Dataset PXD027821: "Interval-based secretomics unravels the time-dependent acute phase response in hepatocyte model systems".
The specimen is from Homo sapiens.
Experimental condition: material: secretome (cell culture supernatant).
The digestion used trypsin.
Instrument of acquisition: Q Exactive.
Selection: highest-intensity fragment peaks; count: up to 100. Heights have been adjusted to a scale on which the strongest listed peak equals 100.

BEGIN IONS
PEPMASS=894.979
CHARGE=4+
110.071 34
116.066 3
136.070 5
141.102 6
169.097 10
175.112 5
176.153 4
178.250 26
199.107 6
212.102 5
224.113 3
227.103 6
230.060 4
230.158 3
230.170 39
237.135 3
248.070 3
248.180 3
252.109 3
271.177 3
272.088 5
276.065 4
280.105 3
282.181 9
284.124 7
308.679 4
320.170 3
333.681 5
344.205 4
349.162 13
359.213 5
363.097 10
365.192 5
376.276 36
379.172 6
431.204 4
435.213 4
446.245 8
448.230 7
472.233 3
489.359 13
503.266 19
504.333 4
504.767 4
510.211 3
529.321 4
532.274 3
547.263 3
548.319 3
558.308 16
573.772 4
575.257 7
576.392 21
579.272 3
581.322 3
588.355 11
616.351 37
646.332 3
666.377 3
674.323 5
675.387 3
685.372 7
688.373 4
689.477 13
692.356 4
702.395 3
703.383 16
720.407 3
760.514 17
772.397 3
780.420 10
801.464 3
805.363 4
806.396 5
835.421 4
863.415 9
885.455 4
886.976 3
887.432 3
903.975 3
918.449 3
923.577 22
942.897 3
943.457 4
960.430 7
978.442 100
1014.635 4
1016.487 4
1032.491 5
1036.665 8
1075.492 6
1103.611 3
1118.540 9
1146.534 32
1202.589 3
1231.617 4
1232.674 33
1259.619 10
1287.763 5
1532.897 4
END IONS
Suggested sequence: [TMT6plex]-DTGISC[Carbamidomethyl]DPALLPEPNHVMLNHLYALSIK[TMT6plex]
Confidence in the match: 0.99
Modifications: a TMT 6/10/11-plex tag on the N-terminus, carbamidomethylation on C6 and a TMT 6/10/11-plex tag on K28
Monoisotopic mass: 3575.8886 Da
Bond coverage: 18 of 27
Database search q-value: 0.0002
Species: Homo sapiens
Neutral mass: 3575.887 Da
Fragment ions: imm H = 110.071; int. PA-CO = 141.102; int. PA = 169.097; int. PE-CO = 199.107; int. PN = 212.102; int. NH-CO = 224.113; int. PE = 227.103; int. SC[Carbamidomethyl]-H2O = 230.060; cleaved tag = 230.170; int. HV = 237.135; int. SC[Carbamidomethyl] = 248.070; int. NH = 252.109; int. C[Carbamidomethyl]D = 276.065; int. PAL = 282.181; int. DPA = 284.124; int. PNH = 349.162; int. SC[Carbamidomethyl]D = 363.097; int. LNH = 365.192; y1 = 376.276; b2 = 446.245; int. PNHV = 448.230; y2 = 489.359; b3 = 503.266; int. PEPNH = 575.257; y3 = 576.392; int. PNHVM = 579.272; a4 = 588.355; b4 = 616.351; int. PEPNHV = 674.323; a5 = 675.387; b5-H2O = 685.372; y4 = 689.477; int. PNHVML = 692.356; b5 = 703.383; y5 = 760.514; a6 = 835.421; b6 = 863.415; b22^3 = 885.455; y6 = 923.577; b7-H2O = 960.430; b7 = 978.442; y7 = 1036.665; b8 = 1075.492; a9 = 1118.540; b9 = 1146.534; b20^2 = 1202.589; a10 = 1231.617; b10 = 1259.619; y9 = 1287.763